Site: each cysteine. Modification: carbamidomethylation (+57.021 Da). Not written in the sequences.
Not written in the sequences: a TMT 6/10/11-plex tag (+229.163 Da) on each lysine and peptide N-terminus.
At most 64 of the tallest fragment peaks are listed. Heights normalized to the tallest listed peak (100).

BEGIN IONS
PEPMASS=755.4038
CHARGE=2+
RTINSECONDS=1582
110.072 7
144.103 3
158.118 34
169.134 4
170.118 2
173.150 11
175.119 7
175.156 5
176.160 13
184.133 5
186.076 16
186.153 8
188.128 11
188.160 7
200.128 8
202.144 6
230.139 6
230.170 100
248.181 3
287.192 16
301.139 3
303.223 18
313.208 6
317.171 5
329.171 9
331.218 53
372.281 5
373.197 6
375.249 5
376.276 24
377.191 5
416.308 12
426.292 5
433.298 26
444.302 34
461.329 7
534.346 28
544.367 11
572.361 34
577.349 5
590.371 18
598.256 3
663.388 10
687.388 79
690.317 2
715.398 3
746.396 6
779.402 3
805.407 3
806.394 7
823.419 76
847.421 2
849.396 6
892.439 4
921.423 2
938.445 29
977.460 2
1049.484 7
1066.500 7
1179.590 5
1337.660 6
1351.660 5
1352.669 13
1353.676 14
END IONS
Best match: TLQN[+0.9840]CETGK [confident]
Modifications: deamidation on N4
Elemental formula: C57[13C]8H110N14[15N]2O22S
Mass error: +1.3 ppm
Matched intensity: 66%
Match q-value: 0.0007
Taxon: Mus musculus
Interpreted peaks:
mz,ion
230.170,whole tag
303.223,a1
331.218,b1
376.276,y1
416.308,a2
426.292,b2-H2O
433.298,y2
444.302,b2
534.346,y3
544.367,a3
572.361,b3
663.388,y4
687.388,b4
746.396,prec-H2O++
805.407,y5-H2O
806.394,y5-NH3
823.419,y5
847.421,b5
921.423,y6-NH3
938.445,y6
1049.484,y7-NH3
1066.500,y7
1179.590,y8

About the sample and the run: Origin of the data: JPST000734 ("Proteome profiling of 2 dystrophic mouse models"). Taxon: Mus musculus. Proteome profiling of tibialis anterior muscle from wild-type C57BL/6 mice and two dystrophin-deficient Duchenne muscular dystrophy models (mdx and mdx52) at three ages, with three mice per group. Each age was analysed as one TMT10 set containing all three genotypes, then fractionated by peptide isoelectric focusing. Sample conditions: strain: C57BL/6 background; material: tibialis anterior muscle; health: mixed: healthy and Duchenne muscular dystrophy models; multiplexed genotypes: wild type, mdx, mdx52 (3 mice each); fraction: IEF fraction 28. enzyme=trypsin. For these measurements the instrument was Q Exactive and fragmentation was done by HCD.